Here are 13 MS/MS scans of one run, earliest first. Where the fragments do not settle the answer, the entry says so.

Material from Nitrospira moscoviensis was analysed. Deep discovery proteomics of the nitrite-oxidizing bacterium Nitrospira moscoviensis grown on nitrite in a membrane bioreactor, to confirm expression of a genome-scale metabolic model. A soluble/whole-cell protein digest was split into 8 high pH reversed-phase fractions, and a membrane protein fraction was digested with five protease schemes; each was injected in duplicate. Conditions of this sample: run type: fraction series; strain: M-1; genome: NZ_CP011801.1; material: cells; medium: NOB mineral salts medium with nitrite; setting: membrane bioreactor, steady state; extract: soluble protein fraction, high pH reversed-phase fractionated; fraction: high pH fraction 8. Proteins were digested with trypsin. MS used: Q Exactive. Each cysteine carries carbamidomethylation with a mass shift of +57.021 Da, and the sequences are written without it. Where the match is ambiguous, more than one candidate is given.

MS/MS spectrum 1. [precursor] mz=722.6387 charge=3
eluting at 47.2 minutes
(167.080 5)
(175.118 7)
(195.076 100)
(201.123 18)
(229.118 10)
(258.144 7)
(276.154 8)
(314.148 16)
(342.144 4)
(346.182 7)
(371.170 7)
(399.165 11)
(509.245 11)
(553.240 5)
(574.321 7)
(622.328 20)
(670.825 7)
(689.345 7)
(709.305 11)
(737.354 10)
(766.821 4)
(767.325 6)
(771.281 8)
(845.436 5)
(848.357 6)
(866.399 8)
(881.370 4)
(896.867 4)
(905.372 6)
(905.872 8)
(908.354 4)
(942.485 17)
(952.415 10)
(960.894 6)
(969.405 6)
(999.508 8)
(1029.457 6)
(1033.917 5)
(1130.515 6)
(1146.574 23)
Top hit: VEQNYDHQTYEDLYGNR, carrying a sodium ion in place of a proton (+21.982 Da) at an undetermined site (confidence 90%)
Fragment annotation: 622.328 is y(5)+, 201.123 is a(2)+, 509.245 is y(4)+, 229.118 is b(2)+, 737.354 is y(6)+, 866.399 is y(7)+, 771.281 is b(6)+, 905.872 is y(14)++ isotope, 346.182 is y(3)+, 175.118 is y(1)+, 969.405 is y(15)++, 905.372 is y(14)++, 848.357 is y(13)++, 1130.515 is y(9)+, 767.325 is y(12)++ isotope, 1029.457 is y(8)+, 960.894 is y(15)-NH3++, 1033.917 is y(16)++, 908.354 is b(7)+, 896.867 is y(14)-NH3++, 766.821 is y(12)++

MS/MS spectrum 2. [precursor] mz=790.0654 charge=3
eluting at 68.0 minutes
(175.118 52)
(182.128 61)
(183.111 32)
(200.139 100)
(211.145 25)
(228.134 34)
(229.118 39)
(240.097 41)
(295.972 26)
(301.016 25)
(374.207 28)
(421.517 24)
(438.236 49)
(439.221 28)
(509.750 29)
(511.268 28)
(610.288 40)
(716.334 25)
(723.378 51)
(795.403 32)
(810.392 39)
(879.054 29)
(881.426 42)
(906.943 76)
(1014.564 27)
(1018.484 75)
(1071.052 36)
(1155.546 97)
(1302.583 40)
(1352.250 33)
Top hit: QVLDVPLYHFHHAGGGFSVMR via the M+1 peak (confidence 90%)
Fragment annotation: 200.139 is a(2)+, 1155.546 is y(11)+, 906.943 is y(16)++, 1018.484 is y(10)+, 175.118 is y(1)+, 438.236 is b(4)-H2O+, 881.426 is y(9)+, 810.392 is y(8)+, 229.118 is int LD, 228.134 is b(2)+, 509.750 is y(10)++, 511.268 is int PLYH, 374.207 is int PLY, 439.221 is b(4)-NH3+, 211.145 is int PL

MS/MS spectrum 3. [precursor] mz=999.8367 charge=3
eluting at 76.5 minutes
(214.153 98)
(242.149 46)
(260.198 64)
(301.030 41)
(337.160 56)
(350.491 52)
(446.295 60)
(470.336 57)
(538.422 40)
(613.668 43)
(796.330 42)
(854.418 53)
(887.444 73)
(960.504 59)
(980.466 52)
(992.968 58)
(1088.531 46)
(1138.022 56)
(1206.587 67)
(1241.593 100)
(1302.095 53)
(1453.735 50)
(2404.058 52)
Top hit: QIFGAEHVNVQPHSGSQANMAAYLSVLK via the M+1 peak (confidence 60%); or none of these (confidence 40%)
Fragment annotation: 214.153 is a(2)+, 887.444 is y(17)++, 1206.587 is b(11)-NH3+, 260.198 is y(2)+, 446.295 is y(4)+, 992.968 is b(19)-NH3++, 1138.022 is b(22)++, 242.149 is b(2)+

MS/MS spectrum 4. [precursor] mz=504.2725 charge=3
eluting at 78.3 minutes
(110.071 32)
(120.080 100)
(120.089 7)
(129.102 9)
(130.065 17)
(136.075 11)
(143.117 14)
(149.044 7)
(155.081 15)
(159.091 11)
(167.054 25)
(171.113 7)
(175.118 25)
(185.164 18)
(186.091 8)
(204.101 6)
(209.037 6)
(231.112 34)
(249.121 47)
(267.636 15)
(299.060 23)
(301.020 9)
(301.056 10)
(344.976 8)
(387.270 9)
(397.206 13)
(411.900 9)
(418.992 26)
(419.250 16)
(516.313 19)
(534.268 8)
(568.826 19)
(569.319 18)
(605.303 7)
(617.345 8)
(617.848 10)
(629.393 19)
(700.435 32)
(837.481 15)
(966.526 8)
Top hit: EFPGLEHALEIVR via the M+1 peak (confidence 99%)
Fragment annotation: 120.080 is Imm-F, 249.121 is a(2)+, 700.435 is y(6)+, 110.071 is Imm-H, 175.118 is y(1)+, 629.393 is y(5)+, 568.826 is y(10)++, 516.313 is y(4)+, 419.250 is y(7)++, 155.081 is int PG, 837.481 is y(7)+, 143.117 is int GL-CO, 397.206 is int PGLE, 617.848 is y(11)++ isotope, 411.900 is y(11)+++, 387.270 is y(3)+, 534.268 is int PGLEH, 966.526 is y(8)+, 617.345 is y(11)++, 171.113 is int GL, 605.303 is int PGLEHA

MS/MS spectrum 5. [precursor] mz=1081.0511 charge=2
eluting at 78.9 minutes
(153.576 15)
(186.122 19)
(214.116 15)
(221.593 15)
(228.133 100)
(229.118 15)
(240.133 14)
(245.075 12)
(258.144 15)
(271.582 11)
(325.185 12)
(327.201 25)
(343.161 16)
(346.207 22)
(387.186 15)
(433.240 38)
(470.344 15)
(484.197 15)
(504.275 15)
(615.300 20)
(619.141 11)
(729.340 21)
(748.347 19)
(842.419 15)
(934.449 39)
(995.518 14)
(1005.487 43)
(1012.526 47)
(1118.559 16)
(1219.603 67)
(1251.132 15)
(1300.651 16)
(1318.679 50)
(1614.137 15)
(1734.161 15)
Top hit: INVEDTGIVTIASVDEASAQK via the M+1 peak (confidence 99%)
Fragment annotation: 228.133 is b(2)+, 1219.603 is y(12)+, 1318.679 is y(13)+, 1005.487 is y(10)+, 934.449 is y(9)+, 433.240 is y(4)+, 327.201 is b(3)+, 346.207 is y(3)+, 729.340 is b(7)+, 615.300 is y(6)-H2O+, 186.122 is int NV-CO, 748.347 is y(7)+, 343.161 is int NVE, 1118.559 is y(11)+, 842.419 is b(8)+, 387.186 is int DTGI, 504.275 is y(5)+, 229.118 is int VE, 258.144 is y(2)-NH3+, 214.116 is int NV, 245.075 is int ED

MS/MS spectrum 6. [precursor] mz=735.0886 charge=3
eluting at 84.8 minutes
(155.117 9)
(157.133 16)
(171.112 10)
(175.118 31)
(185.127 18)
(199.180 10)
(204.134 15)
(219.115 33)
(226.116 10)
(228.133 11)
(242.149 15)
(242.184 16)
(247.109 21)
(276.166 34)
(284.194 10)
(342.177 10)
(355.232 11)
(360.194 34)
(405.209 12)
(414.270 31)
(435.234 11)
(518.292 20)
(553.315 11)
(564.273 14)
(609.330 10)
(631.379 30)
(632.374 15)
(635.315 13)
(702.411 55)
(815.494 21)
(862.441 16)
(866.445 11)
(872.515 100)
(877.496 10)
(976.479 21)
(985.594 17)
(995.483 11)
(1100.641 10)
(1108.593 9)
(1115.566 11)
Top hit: LKPSHLEALNNLGLALLETR via the M+1 peak (confidence 99%)
Fragment annotation: 872.515 is y(8)+, 702.411 is y(6)+, 276.166 is y(2)+, 175.118 is y(1)+, 631.379 is y(5)+, 815.494 is y(7)+, 518.292 is y(4)+, 185.127 is int AL, 985.594 is y(9)+, 157.133 is int AL-CO, 242.184 is b(2)+, 242.149 is int GLA, 564.273 is int PSHLE, 635.315 is int PSHLEA, 405.209 is y(3)+, 355.232 is int LGLA, 435.234 is int PSHL, 228.133 is int LN, 609.330 is b(11)++, 171.112 is int LG, 342.177 is int LNN, 284.194 is int LGL

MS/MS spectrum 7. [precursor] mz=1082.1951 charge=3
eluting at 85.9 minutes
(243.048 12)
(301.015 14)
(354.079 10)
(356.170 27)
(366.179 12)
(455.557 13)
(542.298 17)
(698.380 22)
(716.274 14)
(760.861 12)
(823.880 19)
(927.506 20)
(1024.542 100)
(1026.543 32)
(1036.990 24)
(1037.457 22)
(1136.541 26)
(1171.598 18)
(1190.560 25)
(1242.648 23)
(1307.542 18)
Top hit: FAHNMDLHAVNGPGGGAGANLAFPGATGVFTFK via the M+1 peak (confidence 90%)
Fragment annotation: 1024.542 is y(10)+, 356.170 is b(3)+, 1136.541 is b(10)+, 1036.990 is b(22)++, 1242.648 is y(12)+, 1037.457 is b(9)+, 698.380 is y(6)+, 927.506 is y(9)+, 823.880 is b(17)++, 1171.598 is y(11)+, 542.298 is y(4)+, 716.274 is b(6)+, 366.179 is int DLH

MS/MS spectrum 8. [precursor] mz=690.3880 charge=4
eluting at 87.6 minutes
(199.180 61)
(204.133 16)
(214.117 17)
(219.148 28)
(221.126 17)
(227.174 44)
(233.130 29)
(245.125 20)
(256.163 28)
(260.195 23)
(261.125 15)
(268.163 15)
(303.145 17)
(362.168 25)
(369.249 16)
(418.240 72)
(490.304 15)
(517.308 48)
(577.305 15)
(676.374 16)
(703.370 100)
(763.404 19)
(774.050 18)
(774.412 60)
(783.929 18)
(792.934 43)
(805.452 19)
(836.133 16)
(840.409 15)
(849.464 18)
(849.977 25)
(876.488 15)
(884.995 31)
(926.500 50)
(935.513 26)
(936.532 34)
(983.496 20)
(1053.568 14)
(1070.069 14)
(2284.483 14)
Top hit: ALALLHQEPARPWTIATLAGEVGVSR via the M+2 peak (confidence 90%)
Fragment annotation: 703.370 is y(7)+, 418.240 is y(4)+, 199.180 is int LL-CO, 774.412 is y(8)+, 517.308 is y(5)+, 227.174 is int LL, 792.934 is b(14)++, 884.995 is b(16)++, 256.163 is b(3)+, 935.513 is b(17)++, 245.125 is y(2)-NH3+, 783.929 is b(14)-H2O++, 369.249 is b(4)+, 876.488 is b(8)+

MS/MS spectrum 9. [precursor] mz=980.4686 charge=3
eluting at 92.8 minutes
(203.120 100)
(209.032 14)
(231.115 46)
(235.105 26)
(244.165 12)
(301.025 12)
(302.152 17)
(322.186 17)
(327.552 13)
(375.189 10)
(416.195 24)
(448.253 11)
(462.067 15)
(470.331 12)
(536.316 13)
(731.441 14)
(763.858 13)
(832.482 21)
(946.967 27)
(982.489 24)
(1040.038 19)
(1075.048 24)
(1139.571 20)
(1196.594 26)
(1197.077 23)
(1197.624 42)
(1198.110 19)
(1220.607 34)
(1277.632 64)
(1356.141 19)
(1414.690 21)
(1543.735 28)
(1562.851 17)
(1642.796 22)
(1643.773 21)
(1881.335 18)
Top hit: MVANMDEALAHIVEHGPCMTAVIATTR via the M+1 peak (confidence 99%)
Fragment annotation: 203.120 is a(2)+, 1277.632 is y(12)+, 231.115 is b(2)+, 1220.607 is y(11)+, 1543.735 is y(14)+, 946.967 is y(17)++, 1196.594 is y(22)++, 416.195 is b(4)+, 982.489 is y(18)++, 1642.796 is y(15)+, 1643.773 is b(15)-H2O+, 832.482 is y(8)+, 1414.690 is y(13)+, 322.186 is int LAH, 302.152 is b(3)+, 731.441 is y(7)+, 763.858 is y(14)-NH3++, 448.253 is y(4)+

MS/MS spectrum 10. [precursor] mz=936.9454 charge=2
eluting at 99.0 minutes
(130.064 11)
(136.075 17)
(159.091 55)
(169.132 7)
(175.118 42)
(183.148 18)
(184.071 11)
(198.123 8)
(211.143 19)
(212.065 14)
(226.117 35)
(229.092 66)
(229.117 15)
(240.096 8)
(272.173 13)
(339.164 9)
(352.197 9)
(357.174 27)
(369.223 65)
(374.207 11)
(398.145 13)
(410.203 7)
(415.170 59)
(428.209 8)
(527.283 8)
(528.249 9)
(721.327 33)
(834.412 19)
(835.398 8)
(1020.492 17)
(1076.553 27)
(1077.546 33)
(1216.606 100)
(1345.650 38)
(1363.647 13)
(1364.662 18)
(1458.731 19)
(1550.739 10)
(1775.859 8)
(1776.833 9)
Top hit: NNWLEPVWLGCSLER (confidence 90%)
Fragment annotation: 1216.606 is y(10)+, 229.092 is b(2)+, 415.170 is b(3)+, 159.091 is Imm-W, 175.118 is y(1)+, 1345.650 is y(11)+, 721.327 is y(6)+, 834.412 is y(7)+, 1458.731 is y(12)+, 1020.492 is y(8)+, 212.065 is b(2)-NH3+, 398.145 is b(3)-NH3+, 528.249 is b(4)+, 835.398 is b(7)-H2O+

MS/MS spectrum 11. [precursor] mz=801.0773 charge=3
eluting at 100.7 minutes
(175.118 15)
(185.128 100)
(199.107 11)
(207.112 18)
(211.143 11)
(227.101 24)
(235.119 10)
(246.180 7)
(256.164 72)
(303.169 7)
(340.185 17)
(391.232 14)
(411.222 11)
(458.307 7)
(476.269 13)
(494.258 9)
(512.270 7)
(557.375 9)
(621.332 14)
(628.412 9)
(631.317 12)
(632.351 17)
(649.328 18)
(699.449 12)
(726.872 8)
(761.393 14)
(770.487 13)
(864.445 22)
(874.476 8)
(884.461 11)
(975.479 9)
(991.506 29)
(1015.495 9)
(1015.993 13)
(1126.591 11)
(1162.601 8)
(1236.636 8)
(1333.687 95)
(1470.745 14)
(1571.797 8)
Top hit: LAAYPELATHPTNFLEAMLAAR via the M+1 peak (confidence 90%)
Fragment annotation: 185.128 is b(2)+, 1333.687 is y(12)+, 256.164 is b(3)+, 991.506 is y(18)++, 227.101 is int PE, 649.328 is int PELATH, 340.185 is int PEL, 632.351 is y(6)+, 175.118 is y(1)+, 761.393 is y(7)+, 1470.745 is y(13)+, 199.107 is int PT, 411.222 is int PELA, 235.119 is int HP, 1571.797 is y(14)+, 1236.636 is y(11)+, 726.872 is y(13)-H2O++, 874.476 is y(8)+, 512.270 is int PELAT

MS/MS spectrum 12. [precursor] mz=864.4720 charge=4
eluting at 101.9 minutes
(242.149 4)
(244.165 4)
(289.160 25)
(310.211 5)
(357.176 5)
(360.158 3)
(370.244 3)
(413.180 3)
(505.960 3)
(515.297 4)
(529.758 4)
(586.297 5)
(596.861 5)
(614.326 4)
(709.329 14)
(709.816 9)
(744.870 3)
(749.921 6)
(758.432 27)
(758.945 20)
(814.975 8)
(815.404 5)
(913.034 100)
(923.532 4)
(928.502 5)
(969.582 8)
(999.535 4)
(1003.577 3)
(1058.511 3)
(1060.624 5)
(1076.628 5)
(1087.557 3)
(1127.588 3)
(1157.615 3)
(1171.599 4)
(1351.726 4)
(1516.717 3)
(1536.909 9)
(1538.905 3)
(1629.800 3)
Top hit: KSGNKPEWMIMDVIPVLPPELRPLVPLDGGR via the M+1 peak (confidence 90%)
Fragment annotation: 913.034 is y(17)++, 758.432 is y(14)++, 289.160 is y(3)+, 709.329 is b(12)++, 814.975 is y(15)++, 969.582 is y(18)++, 749.921 is y(14)-NH3++, 596.861 is y(11)++, 310.211 is int VIP, 586.297 is b(10)++, 1076.628 is y(20)++, 815.404 is b(14)++, 515.297 is b(5)+, 923.532 is y(9)+, 614.326 is y(6)+, 1171.599 is b(10)+, 529.758 is b(9)++, 1629.800 is b(14)+, 1058.511 is b(9)+, 505.960 is y(14)+++, 413.180 is int PEW, 360.158 is int IMD, 1516.717 is b(13)+

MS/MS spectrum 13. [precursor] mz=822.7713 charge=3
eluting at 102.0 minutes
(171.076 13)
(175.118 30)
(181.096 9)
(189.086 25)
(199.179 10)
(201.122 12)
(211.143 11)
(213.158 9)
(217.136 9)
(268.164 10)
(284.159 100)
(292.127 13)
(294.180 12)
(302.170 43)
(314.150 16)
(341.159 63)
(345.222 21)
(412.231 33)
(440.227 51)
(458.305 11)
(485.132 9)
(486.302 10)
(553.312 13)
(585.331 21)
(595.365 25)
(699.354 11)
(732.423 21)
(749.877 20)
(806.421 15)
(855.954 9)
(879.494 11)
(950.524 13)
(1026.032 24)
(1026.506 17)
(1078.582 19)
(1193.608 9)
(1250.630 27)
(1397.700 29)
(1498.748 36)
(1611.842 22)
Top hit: TSIIPGWVITFGDQAFHHIAVR via the M+1 peak (confidence 99%)
Fragment annotation: 284.159 is b(3)-H2O+, 341.159 is int PGW, 440.227 is int PGWV, 302.170 is b(3)+, 1498.748 is y(13)+, 175.118 is y(1)+, 1397.700 is y(12)+, 1250.630 is y(11)+, 189.086 is b(2)+, 595.365 is y(5)+, 1026.032 is y(18)++, 1611.842 is y(14)+, 732.423 is y(6)+, 345.222 is y(3)+, 749.877 is y(13)++, 1078.582 is y(9)+, 806.421 is y(14)++, 553.312 is int PGWVI, 171.076 is b(2)-H2O+, 950.524 is y(8)+, 201.122 is int SI, 211.143 is int IP, 879.494 is y(7)+, 458.305 is y(4)+, 699.354 is y(12)++, 268.164 is int IPG, 213.158 is int VI, 1193.608 is y(10)+, 855.954 is y(15)++